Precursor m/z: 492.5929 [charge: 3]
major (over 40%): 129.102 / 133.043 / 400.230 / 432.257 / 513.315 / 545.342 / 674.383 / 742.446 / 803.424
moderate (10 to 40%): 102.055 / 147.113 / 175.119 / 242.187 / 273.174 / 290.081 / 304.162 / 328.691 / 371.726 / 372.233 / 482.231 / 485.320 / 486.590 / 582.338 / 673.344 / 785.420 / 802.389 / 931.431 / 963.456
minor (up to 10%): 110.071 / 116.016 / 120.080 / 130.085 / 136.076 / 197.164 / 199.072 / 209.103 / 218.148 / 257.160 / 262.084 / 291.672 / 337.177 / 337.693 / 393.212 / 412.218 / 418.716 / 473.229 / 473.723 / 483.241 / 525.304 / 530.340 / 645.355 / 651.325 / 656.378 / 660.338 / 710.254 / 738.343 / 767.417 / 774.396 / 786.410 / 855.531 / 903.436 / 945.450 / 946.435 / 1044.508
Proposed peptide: RTAAIC[+57.0215]EELKER
Confidence: firm, 99%
Competing matches: none close
Mods: carbamidomethylation on C6
Formula: C60H106N20O21S
Calculated mass: 1474.7562 Da
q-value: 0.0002
Measured neutral mass: 1474.757 Da
Order taken from the database: T2-A4
Explained peaks:
m/z 102.055: imm(E)
m/z 133.043: imm(C(cam))
m/z 175.119: y1
m/z 242.187: internal LK
m/z 257.160: b5^2
m/z 262.084: internal C[+57.0215]E-CO
m/z 273.174: y4^2
m/z 290.081: internal C[+57.0215]E
m/z 304.162: y2
m/z 328.691: y5-H2O^2
m/z 337.177: b6^2
m/z 337.693: y5^2
m/z 372.233: a4
m/z 393.212: y6-H2O^2
m/z 400.230: b4
m/z 432.257: y3
m/z 473.229: y7-H2O^2
m/z 473.723: y7-NH3^2
m/z 482.231: y7^2
m/z 485.320: a5
m/z 486.590: parent-H2O^3
m/z 513.315: b5
m/z 545.342: y4
m/z 645.355: a6
m/z 651.325: b11^2
m/z 656.378: y5-H2O
m/z 660.338: y11^2
m/z 673.344: b6
m/z 674.383: y5
m/z 774.396: a7
m/z 785.420: y6-H2O
m/z 802.389: b7
m/z 803.424: y6
m/z 903.436: a8
m/z 931.431: b8
m/z 945.450: y7-H2O
m/z 946.435: y7-NH3
m/z 963.456: y7
m/z 1044.508: b9

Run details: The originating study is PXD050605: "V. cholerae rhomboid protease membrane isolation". The biological source of the sample is Vibrio cholerae O1 biovar El Tor str. N16961. The sample: strain: N16961; material: membrane fraction; fraction: gel band 10. The protein sample was treated with trypsin for digestion. Analysis was carried out on Orbitrap Fusion Lumos.